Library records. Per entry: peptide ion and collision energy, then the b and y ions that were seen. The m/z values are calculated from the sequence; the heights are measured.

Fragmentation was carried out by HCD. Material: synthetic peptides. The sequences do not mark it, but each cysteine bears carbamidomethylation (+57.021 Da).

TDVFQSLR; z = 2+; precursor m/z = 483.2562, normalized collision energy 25
175.119; 9 (y1)
217.082; 74 (b2)
288.203; 4 (y2)
316.150; 36 (b3)
325.685; 5 (y5^2+)
375.219; 3 (y6^2+)
375.235; 20 (y3)
463.219; 4 (b4)
503.294; 51 (y4)
591.277; 1 (b5)
650.362; 100 (y5)
749.430; 52 (y6)
864.457; 9 (y7)

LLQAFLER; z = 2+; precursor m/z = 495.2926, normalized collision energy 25
175.119; 6 (y1)
227.175; 46 (b2)
282.661; 5 (y4^2+)
304.162; 13 (y2)
355.234; 18 (b3)
382.208; 26 (y6^2+)
417.246; 15 (y3)
426.271; 5 (b4)
438.751; 13 (y7^2+)
564.314; 28 (y4)
573.340; 1 (b5)
635.351; 63 (y5)
763.410; 100 (y6)
876.494; 9 (y7)

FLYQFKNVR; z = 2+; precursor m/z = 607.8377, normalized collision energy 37
175.119; 24 (y1)
261.160; 49 (b2)
274.187; 9 (y2)
332.200; 3 (y5^2+)
388.230; 26 (y3)
396.230; 5 (y6^2+)
424.223; 4 (b3)
477.761; 31 (y7^2+)
516.325; 39 (y4)
534.303; 10 (y8^2+)
552.282; 1 (b4)
663.394; 100 (y5)
791.452; 72 (y6)
954.516; 100 (y7)
1067.600; 8 (y8)

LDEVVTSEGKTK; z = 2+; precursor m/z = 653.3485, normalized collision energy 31
147.113; 10 (y1)
229.118; 63 (b2)
248.160; 5 (y2)
358.161; 74 (b3)
433.277; 7 (y4)
457.229; 30 (b4)
539.293; 9 (y10^2+)
556.298; 6 (b5)
596.806; 17 (y11^2+)
649.352; 27 (y6)
750.399; 100 (y7)
849.468; 97 (y8)
948.536; 32 (y9)
1077.579; 10 (y10)

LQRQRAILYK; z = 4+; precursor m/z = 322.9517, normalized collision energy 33
147.113; 60 (y1)
228.142; 4 (b5^3+)
242.150; 2 (b2)
251.821; 1 (b6^3+)
310.176; 36 (y2)
341.709; 65 (b5^2+)
349.886; 3 (y8^3+)
377.228; 100 (b6^2+)
392.572; 11 (y9^3+)
398.251; 2 (b3)
423.260; 9 (y3)
433.770; 71 (b7^2+)
446.274; 2 (y7^2+)
490.312; 2 (b8^2+)
526.310; 1 (b4)
753.448; 6 (b6)
866.532; 5 (b7)